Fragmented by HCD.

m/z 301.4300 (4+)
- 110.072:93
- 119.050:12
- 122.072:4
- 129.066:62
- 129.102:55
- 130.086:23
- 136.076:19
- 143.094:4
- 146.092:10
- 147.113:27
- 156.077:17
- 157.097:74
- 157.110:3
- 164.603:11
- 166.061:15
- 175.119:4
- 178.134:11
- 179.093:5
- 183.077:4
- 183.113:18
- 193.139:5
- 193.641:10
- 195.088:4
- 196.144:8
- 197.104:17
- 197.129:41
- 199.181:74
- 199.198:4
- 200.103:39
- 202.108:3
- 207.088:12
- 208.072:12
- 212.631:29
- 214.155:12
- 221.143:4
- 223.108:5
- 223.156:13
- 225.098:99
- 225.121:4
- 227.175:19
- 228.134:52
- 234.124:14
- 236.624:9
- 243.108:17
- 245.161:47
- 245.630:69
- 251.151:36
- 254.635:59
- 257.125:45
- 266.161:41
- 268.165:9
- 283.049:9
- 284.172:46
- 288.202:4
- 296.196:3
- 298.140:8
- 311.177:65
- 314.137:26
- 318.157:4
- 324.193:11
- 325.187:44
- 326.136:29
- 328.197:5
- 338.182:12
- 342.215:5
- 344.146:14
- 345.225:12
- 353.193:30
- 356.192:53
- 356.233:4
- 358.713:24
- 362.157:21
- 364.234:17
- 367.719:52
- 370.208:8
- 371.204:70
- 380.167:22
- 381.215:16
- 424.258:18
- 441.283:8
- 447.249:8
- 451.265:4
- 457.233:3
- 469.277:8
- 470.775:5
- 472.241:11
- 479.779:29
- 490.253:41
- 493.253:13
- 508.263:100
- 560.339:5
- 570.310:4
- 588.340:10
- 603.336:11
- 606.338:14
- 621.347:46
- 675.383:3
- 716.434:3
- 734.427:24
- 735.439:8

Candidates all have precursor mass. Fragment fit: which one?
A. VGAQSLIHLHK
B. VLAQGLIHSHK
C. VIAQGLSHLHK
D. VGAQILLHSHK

D, namely VGAQILLHSHK.

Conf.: 0.99
Peak identities: [(508.263, "y4+"), (225.098, "int HS"), (110.072, "Imm-H"), (199.181, "int IL-CO"), (157.097, "b2+"), (371.204, "y3+"), (245.630, "y4-H2O++"), (311.177, "y5++"), (129.066, "int GA"), (254.635, "y4++"), (129.102, "a2+"), (356.192, "b4+"), (367.719, "y6++"), (228.134, "b3+"), (621.347, "y5+"), (284.172, "y2+"), (257.125, "int GAQ"), (266.161, "y2-H2O+"), (490.253, "y4-H2O+"), (200.103, "int AQ"), (251.151, "int LH"), (353.193, "y3-H2O+"), (479.779, "y8-NH3++"), (147.113, "y1+"), (358.713, "y6-H2O++"), (734.427, "y6+"), (130.086, "y1-NH3+"), (362.157, "int HSH"), (227.175, "int IL"), (424.258, "y7++"), (197.104, "int HS-CO"), (364.234, "int LLH"), (344.146, "int HSH-H2O"), (223.156, "int LH-CO"), (338.182, "b4-H2O+"), (207.088, "int HS-H2O"), (603.336, "y5-H2O+"), (441.283, "a5+"), (469.277, "b5+"), (370.208, "int GAQI"), (328.197, "a4+"), (451.265, "b5-H2O+")]